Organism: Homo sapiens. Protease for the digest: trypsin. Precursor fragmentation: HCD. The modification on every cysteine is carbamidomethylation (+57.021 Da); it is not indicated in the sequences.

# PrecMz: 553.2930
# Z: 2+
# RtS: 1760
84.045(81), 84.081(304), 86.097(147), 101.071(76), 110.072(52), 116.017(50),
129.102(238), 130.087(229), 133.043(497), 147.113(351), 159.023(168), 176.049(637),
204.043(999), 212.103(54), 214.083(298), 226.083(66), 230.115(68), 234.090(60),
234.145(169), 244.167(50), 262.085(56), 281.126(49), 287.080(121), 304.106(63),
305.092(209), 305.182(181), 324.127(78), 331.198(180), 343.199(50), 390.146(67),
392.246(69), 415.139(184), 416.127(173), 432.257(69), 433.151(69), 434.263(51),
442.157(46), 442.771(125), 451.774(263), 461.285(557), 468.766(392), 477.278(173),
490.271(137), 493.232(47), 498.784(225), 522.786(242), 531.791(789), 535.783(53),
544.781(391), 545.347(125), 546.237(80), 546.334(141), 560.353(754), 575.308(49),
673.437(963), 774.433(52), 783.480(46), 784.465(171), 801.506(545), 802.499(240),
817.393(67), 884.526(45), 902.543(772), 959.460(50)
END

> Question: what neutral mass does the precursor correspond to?
In daltons, 1104.571, from (m/z − 1.00728) × 2.

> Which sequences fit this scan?
(carb)-CTQLVRASK 99%

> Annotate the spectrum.
84.05 = imm Q-17; 84.08 = imm K-17; 86.10 = imm L/I; 101.07 = imm Q; 129.10 = y1-18; 130.09 = y1-17; 133.04 = imm C(cam); 147.11 = y1; 176.05 = a1; 204.04 = b1; 212.10 = int(TQ-18); 230.12 = int(TQ); 234.15 = y2; 287.08 = b2-18; 305.09 = b2; 305.18 = y3; 343.20 = int(TQL); 392.25 = y7-18^2; 415.14 = b3-18; 416.13 = b3-17; 433.15 = b3; 442.77 = y8-18^2; 451.77 = y8^2; 461.29 = y4; 544.78 = precursor-17^2; 546.24 = b4; 560.35 = y5; 673.44 = y6; 783.48 = y7-18; 784.47 = y7-17; 884.53 = y8-18; 902.54 = y8